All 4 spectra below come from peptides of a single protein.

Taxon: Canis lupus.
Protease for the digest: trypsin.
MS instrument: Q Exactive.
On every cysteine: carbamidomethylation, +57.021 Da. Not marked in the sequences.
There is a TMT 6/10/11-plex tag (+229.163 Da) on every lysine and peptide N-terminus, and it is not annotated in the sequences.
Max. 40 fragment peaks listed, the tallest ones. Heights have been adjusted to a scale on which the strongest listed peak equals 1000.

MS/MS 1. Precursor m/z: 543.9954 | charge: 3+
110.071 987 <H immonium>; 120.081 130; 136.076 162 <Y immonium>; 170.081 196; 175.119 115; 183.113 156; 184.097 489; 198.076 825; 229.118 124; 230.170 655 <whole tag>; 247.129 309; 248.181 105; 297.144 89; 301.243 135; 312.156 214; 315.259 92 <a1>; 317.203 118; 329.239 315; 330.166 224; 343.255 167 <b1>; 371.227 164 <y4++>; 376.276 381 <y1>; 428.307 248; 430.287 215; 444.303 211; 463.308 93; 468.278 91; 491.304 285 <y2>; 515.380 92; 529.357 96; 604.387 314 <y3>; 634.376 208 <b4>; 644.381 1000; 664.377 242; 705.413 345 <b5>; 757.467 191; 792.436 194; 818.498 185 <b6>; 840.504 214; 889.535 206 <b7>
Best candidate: IAGYALAHLDK
Probability correct: 99%

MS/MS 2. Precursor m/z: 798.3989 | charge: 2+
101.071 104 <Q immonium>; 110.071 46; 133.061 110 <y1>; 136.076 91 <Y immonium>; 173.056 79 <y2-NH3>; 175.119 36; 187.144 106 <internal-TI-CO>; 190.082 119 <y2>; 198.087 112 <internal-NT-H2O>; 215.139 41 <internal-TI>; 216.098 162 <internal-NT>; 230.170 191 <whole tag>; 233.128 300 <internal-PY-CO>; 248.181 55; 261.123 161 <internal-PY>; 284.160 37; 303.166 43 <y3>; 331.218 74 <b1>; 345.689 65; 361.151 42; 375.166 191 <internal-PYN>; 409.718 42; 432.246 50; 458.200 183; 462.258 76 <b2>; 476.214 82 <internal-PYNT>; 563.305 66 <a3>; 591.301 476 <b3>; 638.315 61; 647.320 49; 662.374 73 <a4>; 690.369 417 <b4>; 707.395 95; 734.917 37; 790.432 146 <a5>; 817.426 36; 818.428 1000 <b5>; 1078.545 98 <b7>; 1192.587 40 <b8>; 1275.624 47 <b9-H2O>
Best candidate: TMEVQPYNTIGN
Probability correct: 99%

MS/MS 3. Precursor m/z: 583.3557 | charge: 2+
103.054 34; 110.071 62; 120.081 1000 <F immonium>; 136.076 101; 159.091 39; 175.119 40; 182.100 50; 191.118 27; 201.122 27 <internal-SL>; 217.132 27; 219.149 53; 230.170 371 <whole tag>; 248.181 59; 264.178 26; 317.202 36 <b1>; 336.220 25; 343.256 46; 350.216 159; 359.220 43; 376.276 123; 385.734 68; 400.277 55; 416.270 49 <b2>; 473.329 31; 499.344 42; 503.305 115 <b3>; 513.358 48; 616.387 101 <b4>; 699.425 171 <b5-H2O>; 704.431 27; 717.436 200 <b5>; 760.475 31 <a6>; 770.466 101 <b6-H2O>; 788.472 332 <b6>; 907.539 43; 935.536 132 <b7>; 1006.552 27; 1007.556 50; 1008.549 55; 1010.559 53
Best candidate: SVSLTAFVL
Probability correct: 99%

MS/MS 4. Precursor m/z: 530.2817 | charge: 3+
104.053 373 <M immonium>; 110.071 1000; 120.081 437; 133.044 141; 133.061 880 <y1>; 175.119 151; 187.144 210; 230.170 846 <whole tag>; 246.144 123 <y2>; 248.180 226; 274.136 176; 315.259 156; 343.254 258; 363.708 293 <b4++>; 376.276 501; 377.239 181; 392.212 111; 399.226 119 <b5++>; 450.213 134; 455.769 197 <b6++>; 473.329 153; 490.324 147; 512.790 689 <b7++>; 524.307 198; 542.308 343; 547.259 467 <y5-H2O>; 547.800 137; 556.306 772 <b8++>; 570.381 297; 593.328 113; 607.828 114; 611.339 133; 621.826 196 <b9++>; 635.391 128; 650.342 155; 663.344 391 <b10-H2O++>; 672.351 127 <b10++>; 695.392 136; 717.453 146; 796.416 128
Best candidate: RPQDALNSMTLN
Probability correct: 99%

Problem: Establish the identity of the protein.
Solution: Complement C3 (C3, A0A8C0NYP3).